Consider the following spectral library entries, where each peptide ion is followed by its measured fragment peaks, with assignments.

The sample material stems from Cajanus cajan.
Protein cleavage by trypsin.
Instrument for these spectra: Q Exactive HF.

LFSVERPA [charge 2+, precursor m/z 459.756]
130.065 4
130.087 5
136.076 17
143.118 4
147.113 8
155.082 1
158.093 2
159.092 8
159.113 5
173.129 1
175.119 10
177.417 1
181.098 1
185.166 1
187.108 14 y2
195.088 2
201.087 2
201.123 1 int(VE-CO)
207.113 3 int(FS-CO)
216.123 1
226.119 2
226.155 1
229.119 1 int(VE)
230.114 2
233.165 34 a2
233.177 2
234.145 2
235.108 2 int(FS)
244.166 6
251.114 6
260.197 4
261.160 8 b2
268.166 2
269.125 6
286.151 2 int(ER)
290.146 3
302.581 3
305.163 1
326.183 5 y3-NH3
330.182 2 b3-H2O
333.192 1
343.209 9 y3
383.214 1
384.821 1
420.224 2
438.174 1
444.258 1
455.225 2 y4-NH3
472.252 26 y4
527.354 4
549.267 4
571.320 14 y5
587.318 5
648.336 2
658.352 100 y6
668.337 6
787.410 5 y7-H2O
805.420 21 y7
818.439 1
Probability correct: 0.99

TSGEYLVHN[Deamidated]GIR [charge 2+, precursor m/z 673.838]
130.050 2
130.087 3
136.076 23 immonium Y
143.082 8
145.061 2 int(SG)
147.113 3
154.098 2
155.082 3
158.092 3 y1-NH3
159.077 2 int(GE-CO)
161.092 22 a2
171.077 9 b2-H2O
172.108 2
175.119 38 y1
178.061 6
182.093 2
183.149 14
184.072 2
185.165 3
187.072 9 int(GE)
189.087 16 b2
195.088 9
201.123 3
222.361 4
222.374 32
228.098 24 b3-H2O
230.082 4
243.081 2
244.166 3
246.109 11 b3
249.160 4 int(YL-CO)
253.093 3 int(HN[Deamidated])
256.094 2 int(SGE-H2O)
258.146 2
274.103 20 int(SGE)
277.155 7 int(YL)
288.204 2 y2
293.113 7 int(EY)
299.159 7
303.215 2
310.188 3
312.118 4
312.178 3
314.172 2
328.199 2 y3-NH3
329.147 3
345.224 89 y3
347.155 4 a4
348.692 4 y6^2
350.134 15 int(GEY)
357.141 11 b4-H2O
375.150 18 b4
388.229 2
405.235 3 y7^2
419.156 3
423.199 3 int(HN[Deamidated]GI)
437.168 7 int(SGEY)
443.216 3
460.252 22 y4
463.221 3 int(GEYL)
486.767 8 y8^2
493.195 3
502.192 2
510.219 3 a5
520.203 8 b5-H2O
522.267 2
537.278 4
538.216 8 b5
542.285 2 y9-H2O^2
550.251 4
551.288 2 y9^2
579.801 11 y10^2
580.288 10 y5-NH3
587.317 2
597.311 100 y5
600.787 2
623.313 9 y11^2
630.357 2
633.289 9 b6-H2O
642.295 3
642.824 3
651.299 3 b6
656.337 4
664.838 2 parent-H2O^2
679.353 3 y6-NH3
696.379 91 y6
732.356 2 b7-H2O
772.469 7
809.463 68 y7
877.428 2
887.496 4
901.396 4
955.511 2
972.526 68 y8
1018.538 3
1101.571 10 y9
1135.489 12
1147.576 4
1158.591 37 y10
1245.626 7 y11
Probability correct: 0.99